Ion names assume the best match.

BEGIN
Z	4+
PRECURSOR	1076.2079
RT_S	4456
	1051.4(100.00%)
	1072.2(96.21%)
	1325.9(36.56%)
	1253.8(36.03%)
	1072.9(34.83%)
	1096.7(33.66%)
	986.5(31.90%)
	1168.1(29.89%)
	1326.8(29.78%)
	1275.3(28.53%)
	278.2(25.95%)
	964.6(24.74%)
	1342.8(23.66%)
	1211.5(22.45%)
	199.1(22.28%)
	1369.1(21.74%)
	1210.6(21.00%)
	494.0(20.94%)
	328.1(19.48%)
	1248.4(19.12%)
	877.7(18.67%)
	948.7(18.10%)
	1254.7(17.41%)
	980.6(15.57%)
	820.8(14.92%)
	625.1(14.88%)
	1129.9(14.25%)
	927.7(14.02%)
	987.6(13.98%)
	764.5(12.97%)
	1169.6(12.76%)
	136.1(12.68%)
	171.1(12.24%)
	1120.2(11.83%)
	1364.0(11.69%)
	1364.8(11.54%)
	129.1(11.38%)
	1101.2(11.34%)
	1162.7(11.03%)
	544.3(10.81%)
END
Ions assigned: y33+++ at 1325.9 | y31+++ at 1253.8 | y27+++ at 1096.7 | y8 at 986.5 | b22++ at 1275.3 | y2 at 278.2 | b2 at 199.1 | y30+++ at 1210.6 | y8++ at 494.0 | b3 at 328.1 | y14++ at 877.7 | y24+++ at 948.7 | y13++ at 820.8 | y10++ at 625.1 | y8 isotope at 987.6 | imm. Y at 136.1 | a2 at 171.1 | y1-H2O at 129.1 | b5 at 544.3
Top candidate: TPESEEENVEWETNRDDSDNGDINYDYVHELSLEMK (confidence 90%)
Mods: none
Calculated monoisotopic mass: 4300.8139 Da
Precursor error: -2.6 ppm
Explained intensity: 42%
Protein: Zinc finger CCCH domain-containing protein 13 (Zc3h13, E9Q784)
Measured neutral mass: 4300.802 Da

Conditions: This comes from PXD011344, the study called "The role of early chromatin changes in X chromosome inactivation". Sample from Mus musculus. Experimental condition: strain: TX1072 female embryonic stem cell line or derived clone; material: embryonic stem cell nuclear extract; extract: anti-FLAG immunoprecipitation, on-bead digest. The digestion used trypsin. For these measurements the instrument was Orbitrap Fusion and fragmentation was done by HCD. Fragments were measured at unit resolution, so match them within 0.5 m/z.